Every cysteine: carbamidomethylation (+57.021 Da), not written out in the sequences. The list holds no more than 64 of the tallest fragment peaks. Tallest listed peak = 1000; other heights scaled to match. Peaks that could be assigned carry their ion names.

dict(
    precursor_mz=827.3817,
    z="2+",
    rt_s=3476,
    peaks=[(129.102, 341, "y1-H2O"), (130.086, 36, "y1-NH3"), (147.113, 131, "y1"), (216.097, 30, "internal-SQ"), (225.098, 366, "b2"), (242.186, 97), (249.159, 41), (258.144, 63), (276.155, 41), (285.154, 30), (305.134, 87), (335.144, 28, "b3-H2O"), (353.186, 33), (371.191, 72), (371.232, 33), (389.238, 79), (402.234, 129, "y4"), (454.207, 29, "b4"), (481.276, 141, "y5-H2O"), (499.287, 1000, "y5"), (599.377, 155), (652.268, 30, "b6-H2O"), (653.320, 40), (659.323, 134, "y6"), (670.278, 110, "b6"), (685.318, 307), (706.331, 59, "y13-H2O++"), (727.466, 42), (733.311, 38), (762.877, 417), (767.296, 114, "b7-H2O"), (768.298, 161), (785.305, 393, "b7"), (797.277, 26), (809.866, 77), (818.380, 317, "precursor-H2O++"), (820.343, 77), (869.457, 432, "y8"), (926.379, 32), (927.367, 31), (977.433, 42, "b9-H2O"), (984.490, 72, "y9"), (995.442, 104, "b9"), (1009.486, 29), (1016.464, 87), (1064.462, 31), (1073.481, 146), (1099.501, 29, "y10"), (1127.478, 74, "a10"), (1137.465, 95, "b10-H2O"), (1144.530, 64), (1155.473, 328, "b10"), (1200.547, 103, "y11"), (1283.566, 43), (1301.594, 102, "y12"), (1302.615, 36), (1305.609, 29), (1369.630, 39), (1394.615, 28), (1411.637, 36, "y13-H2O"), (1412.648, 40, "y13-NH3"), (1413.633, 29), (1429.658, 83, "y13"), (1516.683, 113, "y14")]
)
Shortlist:
- HSQTTDDPLCPPGTK	0.99
Modified residues: only the fixed ones | Formula: C68H108N20O26S | Precursor error: +1.5 ppm | Bond coverage: 11 of 14 | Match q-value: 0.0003 | Protein match: Collagen alpha-1(IV) chain (Col4a1, P02463) | Location: 1451-1465

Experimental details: The study covers Bos taurus and Mus musculus. Sample conditions: material: lung tissue; extract: DCP-Bio1 pull-down of cysteine-sulfenylated proteins. The proteins underwent trypsin digestion. Instrument = Q Exactive Plus.